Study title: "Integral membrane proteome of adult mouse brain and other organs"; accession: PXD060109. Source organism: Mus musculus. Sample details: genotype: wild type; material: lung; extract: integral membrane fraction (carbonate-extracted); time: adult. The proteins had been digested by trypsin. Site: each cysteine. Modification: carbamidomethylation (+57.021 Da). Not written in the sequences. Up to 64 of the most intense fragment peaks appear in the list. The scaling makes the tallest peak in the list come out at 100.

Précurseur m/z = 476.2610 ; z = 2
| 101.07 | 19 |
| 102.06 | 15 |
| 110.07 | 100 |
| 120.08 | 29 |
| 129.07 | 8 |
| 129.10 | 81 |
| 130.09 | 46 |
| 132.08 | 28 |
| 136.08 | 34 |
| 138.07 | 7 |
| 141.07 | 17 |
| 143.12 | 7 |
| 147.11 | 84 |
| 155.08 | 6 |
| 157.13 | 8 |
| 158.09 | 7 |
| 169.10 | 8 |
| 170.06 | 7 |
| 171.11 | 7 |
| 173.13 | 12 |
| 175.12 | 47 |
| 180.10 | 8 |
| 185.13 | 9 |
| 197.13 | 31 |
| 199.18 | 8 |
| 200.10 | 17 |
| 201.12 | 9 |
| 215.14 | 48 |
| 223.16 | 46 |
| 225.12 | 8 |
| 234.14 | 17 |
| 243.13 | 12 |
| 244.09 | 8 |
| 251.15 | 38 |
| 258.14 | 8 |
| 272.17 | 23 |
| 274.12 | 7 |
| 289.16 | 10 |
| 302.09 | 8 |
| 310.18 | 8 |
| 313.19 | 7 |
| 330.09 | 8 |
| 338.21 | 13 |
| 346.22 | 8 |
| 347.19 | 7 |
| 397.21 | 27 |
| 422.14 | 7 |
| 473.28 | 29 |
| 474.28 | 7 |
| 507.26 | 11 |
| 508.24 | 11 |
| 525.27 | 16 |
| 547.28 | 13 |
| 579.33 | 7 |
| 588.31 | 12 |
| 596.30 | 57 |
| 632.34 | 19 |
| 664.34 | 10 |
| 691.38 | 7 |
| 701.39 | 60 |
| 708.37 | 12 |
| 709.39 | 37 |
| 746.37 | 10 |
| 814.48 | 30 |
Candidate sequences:
1. ELLAQYSK | 0.99
Calculated monoisotopic mass: 950.5073 Da
Mass error: +0.2 ppm
Bond coverage: 6 of 7
Observed mass: 950.507 Da
Residues the ladder does not order: E1-L2
Ions assigned: 147.11: y1 | 234.14: y2 | 397.21: y3 | 525.27: y4 | 596.30: y5 | 709.39: y6 | 243.13: b2 | 129.10: y1-H2O | 130.09: y1-NH3 | 507.26: y4-H2O | 508.24: y4-NH3 | 691.38: y6-H2O | 225.12: b2-H2O | 338.21: b3-H2O | 102.06: a1 | 215.14: a2 | 313.19: LAQ internal | 101.07: immonium Q | 136.08: immonium Y